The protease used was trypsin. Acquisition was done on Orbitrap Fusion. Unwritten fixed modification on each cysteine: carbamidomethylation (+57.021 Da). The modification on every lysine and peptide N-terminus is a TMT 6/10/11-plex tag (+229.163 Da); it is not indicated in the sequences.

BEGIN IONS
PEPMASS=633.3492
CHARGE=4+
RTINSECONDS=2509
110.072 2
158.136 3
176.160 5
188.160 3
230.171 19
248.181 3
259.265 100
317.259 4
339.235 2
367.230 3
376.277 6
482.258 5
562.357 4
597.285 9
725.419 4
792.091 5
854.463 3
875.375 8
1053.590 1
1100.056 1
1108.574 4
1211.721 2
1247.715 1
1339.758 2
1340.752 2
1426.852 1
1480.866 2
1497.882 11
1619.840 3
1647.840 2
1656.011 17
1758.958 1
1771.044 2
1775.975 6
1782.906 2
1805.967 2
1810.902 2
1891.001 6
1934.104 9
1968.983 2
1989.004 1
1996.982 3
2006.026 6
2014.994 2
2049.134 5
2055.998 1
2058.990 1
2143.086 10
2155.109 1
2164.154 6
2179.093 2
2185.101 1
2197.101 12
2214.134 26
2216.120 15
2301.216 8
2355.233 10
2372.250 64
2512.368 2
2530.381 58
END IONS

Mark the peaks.
m/z 376.277: y1
m/z 562.357: y2
m/z 725.419: y3
m/z 854.463: y4
m/z 1211.721: y5
m/z 1656.011: y7
m/z 1771.044: y8
m/z 1934.104: y9
m/z 2049.134: y10
m/z 2164.154: y11
m/z 367.230: b1
m/z 482.258: b2
m/z 597.285: b3
m/z 875.375: b5
m/z 1805.967: b9
m/z 2155.109: b11
m/z 339.235: a1
m/z 2530.381: p
m/z 110.072: Imm-H
m/z 230.171: cleaved tag

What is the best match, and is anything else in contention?
HDDYDSKKEYWK
Estimated confidence: firm

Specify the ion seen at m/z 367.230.
The ion b1 gives the peak at m/z 367.230; it corresponds to the first residue (H), charge 1+.

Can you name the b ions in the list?
b1, b2, b3, b5, b9 and b11.

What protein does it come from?
Spore coat protein G (cotG, P39801), residues 172 to 183.

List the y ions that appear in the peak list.
y1, y2, y3, y4, y5, y7, y8, y9, y10 and y11.